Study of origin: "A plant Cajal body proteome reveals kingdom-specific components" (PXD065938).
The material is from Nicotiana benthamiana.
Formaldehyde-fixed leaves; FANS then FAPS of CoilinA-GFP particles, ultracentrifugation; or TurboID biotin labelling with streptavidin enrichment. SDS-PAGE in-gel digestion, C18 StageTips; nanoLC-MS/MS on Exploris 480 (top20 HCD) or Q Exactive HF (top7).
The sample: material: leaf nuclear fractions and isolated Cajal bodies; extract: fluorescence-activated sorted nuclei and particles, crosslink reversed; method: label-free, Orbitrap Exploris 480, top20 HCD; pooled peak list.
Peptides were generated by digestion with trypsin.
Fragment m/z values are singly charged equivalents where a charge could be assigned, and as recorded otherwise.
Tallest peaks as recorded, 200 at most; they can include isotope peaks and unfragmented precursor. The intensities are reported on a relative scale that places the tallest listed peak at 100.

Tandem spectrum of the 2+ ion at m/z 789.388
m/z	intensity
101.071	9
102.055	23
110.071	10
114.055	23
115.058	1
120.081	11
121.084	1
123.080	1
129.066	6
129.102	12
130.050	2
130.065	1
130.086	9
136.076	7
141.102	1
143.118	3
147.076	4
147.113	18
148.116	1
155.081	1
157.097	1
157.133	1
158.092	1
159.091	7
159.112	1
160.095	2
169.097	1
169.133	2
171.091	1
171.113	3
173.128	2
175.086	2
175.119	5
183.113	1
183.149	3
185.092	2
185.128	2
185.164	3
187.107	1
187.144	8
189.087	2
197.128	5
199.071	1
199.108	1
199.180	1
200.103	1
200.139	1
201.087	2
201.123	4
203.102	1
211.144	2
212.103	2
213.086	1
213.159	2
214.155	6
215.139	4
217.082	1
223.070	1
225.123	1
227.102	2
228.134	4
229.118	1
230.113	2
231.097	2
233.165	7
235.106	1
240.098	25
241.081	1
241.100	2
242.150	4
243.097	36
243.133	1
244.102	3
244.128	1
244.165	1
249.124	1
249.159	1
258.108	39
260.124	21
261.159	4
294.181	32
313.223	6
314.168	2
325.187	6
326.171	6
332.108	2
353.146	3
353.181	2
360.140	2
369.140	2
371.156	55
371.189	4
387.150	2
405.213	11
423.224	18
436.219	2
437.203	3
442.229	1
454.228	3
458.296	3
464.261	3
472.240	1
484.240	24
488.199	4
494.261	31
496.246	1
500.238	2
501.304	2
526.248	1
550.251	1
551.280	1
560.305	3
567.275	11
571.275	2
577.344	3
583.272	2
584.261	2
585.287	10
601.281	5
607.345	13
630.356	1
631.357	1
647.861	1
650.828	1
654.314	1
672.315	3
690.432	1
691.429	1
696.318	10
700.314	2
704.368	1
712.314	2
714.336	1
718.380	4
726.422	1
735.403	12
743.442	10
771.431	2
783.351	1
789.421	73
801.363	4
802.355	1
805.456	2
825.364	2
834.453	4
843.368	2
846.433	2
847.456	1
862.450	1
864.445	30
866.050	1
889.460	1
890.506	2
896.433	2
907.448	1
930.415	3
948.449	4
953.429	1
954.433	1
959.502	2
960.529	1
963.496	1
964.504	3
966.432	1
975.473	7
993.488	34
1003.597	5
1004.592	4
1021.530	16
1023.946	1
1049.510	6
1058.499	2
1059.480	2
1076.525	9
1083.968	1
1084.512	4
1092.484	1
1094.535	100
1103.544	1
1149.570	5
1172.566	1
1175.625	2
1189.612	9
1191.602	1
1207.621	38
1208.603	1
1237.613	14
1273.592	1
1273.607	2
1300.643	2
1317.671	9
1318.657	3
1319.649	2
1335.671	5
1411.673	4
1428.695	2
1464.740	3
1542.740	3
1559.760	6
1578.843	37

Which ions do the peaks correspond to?
147.113 y1
294.181 y2
423.224 y3
494.261 y4
607.345 y5
735.403 y6
864.445 y7
993.488 y8
1094.535 y9
1207.621 y10
1335.671 y11
114.055 b1
243.097 b2
371.156 b3
484.240 b4
585.287 b5
714.336 b6
843.368 b7
1084.512 b9
129.102 y1-H2O
130.086 y1-NH3
405.213 y3-H2O
718.380 y6-NH3
846.433 y7-H2O
975.473 y8-H2O
1076.525 y9-H2O
1189.612 y10-H2O
1317.671 y11-H2O
1318.657 y11-NH3
353.146 b3-H2O
567.275 b5-H2O
696.318 b6-H2O
825.364 b7-H2O
953.429 b8-H2O
157.133 int. IA-CO
185.128 int. IA
187.144 int. LT-CO
197.128 int. LT-H2O
201.087 int. AE
203.102 int. TE-CO
213.086 int. TE-H2O
214.155 int. QL-CO
215.139 int. LT
230.113 int. EQ-CO
231.097 int. TE
240.098 int. EQ-H2O
242.150 int. QL
258.108 int. EQ
360.140 int. TEE
369.140 int. EEQ-H2O
387.150 int. EEQ
442.229 int. EQIA
472.240 int. EQLT
488.199 int. TEEQ
500.238 int. EEQI
101.071 Q immonium
102.055 E immonium
120.081 F immonium
115.058 b1 13C
121.084 F immonium 13C
148.116 y1 13C
241.100 int. EQ-H2O 13C
244.102 b2 13C
954.433 b8-H2O 13C

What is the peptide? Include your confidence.
(ac)-AEQLTEEQIAEFK 99%

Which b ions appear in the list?
b1, b2, b3, b4, b5, b6, b7 and b9.

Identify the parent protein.
Calmodulin (LOC104226402, A0A1U7WDG7, Nicotiana sylvestris), residues 2 to 14.